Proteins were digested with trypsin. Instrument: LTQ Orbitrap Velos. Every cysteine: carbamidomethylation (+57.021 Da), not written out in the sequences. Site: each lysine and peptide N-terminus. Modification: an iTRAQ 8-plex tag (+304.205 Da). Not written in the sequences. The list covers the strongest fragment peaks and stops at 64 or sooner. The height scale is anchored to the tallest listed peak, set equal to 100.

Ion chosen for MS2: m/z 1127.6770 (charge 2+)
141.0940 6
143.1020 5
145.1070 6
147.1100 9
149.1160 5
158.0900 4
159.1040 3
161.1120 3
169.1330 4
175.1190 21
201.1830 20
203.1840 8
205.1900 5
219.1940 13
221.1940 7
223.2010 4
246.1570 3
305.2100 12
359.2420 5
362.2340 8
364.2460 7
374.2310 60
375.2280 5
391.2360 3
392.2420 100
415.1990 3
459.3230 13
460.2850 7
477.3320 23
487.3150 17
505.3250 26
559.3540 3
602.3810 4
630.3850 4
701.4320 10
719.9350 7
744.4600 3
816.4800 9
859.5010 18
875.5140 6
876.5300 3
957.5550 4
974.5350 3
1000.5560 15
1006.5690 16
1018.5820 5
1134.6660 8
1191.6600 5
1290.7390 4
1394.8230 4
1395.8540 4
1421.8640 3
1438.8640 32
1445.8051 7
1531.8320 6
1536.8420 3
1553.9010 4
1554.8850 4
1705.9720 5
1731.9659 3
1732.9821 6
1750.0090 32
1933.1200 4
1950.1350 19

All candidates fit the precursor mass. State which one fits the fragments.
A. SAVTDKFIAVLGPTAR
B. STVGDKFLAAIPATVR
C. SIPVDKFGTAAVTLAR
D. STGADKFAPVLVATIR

Answer: C
For the b and y ions, the match counts are 3 for A, 3 for B, 19 for C and 4 for D.

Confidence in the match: 0.99
Identified fragments:
158.0900  y1-NH3
175.1190  y1
246.1570  y2
305.2100  whole tag
359.2420  y3
364.2460  a1
392.2420  b1
460.2850  y4
477.3320  a2
487.3150  b2-H2O
505.3250  b2
559.3540  y5
602.3810  b3
630.3850  y6
701.4320  y7
719.9350  y11^2+
744.4600  internal PVDK
816.4800  b5
859.5010  y9
875.5140  y14^2+
1006.5690  y10
1395.8540  b7
1421.8640  y11-NH3
1438.8640  y11
1536.8420  y12-NH3
1553.9010  b9
1732.9821  y14-NH3
1750.0090  y14